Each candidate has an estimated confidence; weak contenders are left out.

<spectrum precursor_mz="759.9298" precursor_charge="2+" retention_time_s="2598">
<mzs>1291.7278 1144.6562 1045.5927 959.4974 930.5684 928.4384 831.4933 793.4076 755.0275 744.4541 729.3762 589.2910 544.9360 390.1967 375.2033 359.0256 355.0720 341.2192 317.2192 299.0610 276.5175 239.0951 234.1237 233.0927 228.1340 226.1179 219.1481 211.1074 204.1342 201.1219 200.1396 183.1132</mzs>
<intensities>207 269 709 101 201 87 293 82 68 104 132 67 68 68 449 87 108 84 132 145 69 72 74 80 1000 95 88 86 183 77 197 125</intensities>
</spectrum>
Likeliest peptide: LNFVDVSSNLLIGK (firm)
Chemical formula: C69H115N17O21
Calculated mass: 1517.8453 Da
Backbone bonds with an ion: 8 of 13
Precursor neutral mass: 1517.845 Da
Order not shown by the fragments: L1-N2, S8-L11, G13-K14
Peak labels: 200.1396 -> a2, 204.1342 -> y2, 211.1074 -> b2-NH3, 228.1340 -> b2, 317.2192 -> y3, 341.2192 -> internal NLL, 375.2033 -> b3, 589.2910 -> b5, 744.4541 -> y7, 831.4933 -> y8, 930.5684 -> y9, 1045.5927 -> y10, 1144.6562 -> y11, 1291.7278 -> y12

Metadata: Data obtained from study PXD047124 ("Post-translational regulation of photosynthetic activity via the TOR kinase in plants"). Sample from Nicotiana benthamiana. Sample conditions: material: leaf; treatment: biotin labelling; extract: streptavidin enrichment of biotinylated proteins. The protease used was trypsin. For these measurements the instrument was Q Exactive and fragmentation was done by HCD.